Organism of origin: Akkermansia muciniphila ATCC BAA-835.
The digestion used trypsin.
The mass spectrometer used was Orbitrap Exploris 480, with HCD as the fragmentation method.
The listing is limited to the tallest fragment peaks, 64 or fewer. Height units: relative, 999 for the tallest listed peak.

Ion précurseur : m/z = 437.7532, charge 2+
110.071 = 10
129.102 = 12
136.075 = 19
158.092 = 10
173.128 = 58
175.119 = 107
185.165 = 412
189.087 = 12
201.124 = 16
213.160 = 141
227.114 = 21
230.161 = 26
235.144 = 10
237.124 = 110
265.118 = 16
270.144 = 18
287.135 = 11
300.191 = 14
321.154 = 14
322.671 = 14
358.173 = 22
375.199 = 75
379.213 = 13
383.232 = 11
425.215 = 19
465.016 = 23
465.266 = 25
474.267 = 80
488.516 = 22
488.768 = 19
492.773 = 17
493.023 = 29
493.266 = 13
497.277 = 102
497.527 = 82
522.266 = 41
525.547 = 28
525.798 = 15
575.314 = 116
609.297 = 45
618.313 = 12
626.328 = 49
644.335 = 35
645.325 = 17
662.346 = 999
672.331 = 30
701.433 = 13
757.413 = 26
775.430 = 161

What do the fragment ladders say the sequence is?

The precursor ion at m/z 437.7532 carries charge 2+, so its neutral mass is 873.492 Da.

y ladder as read from the C-terminus, with water plus a proton (19.018) as the base:
y1 175.119: +156.101 = R
y3 375.199: +200.080 = a gap, perhaps A + E, or C + P
y4 474.267: +99.068 = V
y5 575.314: +101.047 = T
y6 662.346: +87.032 = S
y7 775.430: +113.084 = L/I
MH+ exceeds the last y ion by 99.07, corresponding to V

b ions read from the N-terminal end; the starting point is a proton (1.007):
b2 213.160: +212.153 = a gap, perhaps L/I + V
b3 300.191: +87.031 = S

That gives VLSTV<200.080>R; these steps do not settle the rest. L stands for leucine or isoleucine, which have the same mass.

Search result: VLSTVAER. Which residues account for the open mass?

The gap of 200.080 is AE, calculated 200.080.
Calculated mass 873.492 Da; observed 873.492 Da.

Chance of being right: 0.99
Annotation: y1-NH3 at 158.092, internal LS-CO at 173.128, y1 at 175.119, a2 at 185.165, internal ST at 189.087, internal LS at 201.124, b2 at 213.160, y2-NH3 at 287.135, b3 at 300.191, y6-H2O++ at 322.671, y3-NH3 at 358.173, y3 at 375.199, y7-H2O++ at 379.213, b4-H2O at 383.232, y4 at 474.267, y5 at 575.314, y6-H2O at 644.335, y6-NH3 at 645.325, y6 at 662.346, y7-H2O at 757.413, y7 at 775.430